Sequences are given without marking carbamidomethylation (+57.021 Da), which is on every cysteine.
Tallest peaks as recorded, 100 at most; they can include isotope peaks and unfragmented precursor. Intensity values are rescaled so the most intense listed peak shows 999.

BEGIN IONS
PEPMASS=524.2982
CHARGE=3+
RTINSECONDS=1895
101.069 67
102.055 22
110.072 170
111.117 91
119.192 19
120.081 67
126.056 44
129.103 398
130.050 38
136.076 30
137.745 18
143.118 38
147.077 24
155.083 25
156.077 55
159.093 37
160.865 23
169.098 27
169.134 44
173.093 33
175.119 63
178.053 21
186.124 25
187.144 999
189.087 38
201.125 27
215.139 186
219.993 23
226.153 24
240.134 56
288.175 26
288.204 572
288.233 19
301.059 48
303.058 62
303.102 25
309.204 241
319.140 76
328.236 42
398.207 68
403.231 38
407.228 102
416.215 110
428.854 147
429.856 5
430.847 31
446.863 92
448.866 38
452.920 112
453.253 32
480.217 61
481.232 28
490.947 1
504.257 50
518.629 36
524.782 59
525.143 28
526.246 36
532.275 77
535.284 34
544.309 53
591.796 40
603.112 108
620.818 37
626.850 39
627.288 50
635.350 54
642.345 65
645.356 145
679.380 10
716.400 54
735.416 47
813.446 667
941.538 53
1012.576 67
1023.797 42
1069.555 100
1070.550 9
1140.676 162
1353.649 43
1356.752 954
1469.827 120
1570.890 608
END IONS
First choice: TLSEKAKPALEDLR
Match probability: 99%
Modified residues: none
Formula: C68H119N19O23
Precursor error: +0.1 ppm
Explained intensity: 64%
Backbone bonds with an ion: 12 of 13
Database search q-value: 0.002
Neutral mass: 1569.873 Da
Order not fixed by the main ion series: S3-E4
Peak assignments: 175.12 = y1 | 288.20 = y2 | 403.23 = y3 | 532.28 = y4 | 645.36 = y5 | 716.40 = y6 | 813.45 = y7 | 407.23 = y7²⁺ | 941.54 = y8 | 1012.58 = y9 | 1140.68 = y10 | 1356.75 = y12 | 452.92 = y12³⁺ | 1469.83 = y13 | 735.42 = y13²⁺ | 215.14 = b2 | 642.35 = b12²⁺ | 626.85 = y11-NH3²⁺ | 187.14 = a2 | 518.63 = prec-NH3³⁺ | 1570.89 = prec | 169.10 = internal PA | 201.13 = internal LS | 226.15 = internal KP | 328.24 = internal KAK | 416.22 = internal SEKA | 102.06 = imm(E) | 453.25 = y12³⁺ isotope

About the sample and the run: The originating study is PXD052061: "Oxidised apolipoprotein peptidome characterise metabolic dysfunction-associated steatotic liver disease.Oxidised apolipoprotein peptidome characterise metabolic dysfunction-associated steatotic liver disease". This one is from Homo sapiens. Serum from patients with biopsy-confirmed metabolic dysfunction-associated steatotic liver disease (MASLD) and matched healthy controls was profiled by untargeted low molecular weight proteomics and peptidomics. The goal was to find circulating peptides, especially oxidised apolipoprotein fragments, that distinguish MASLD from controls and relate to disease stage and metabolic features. Experimental condition: material: serum. Digestion: none; peptides measured without protease treatment. Data were collected on Q Exactive.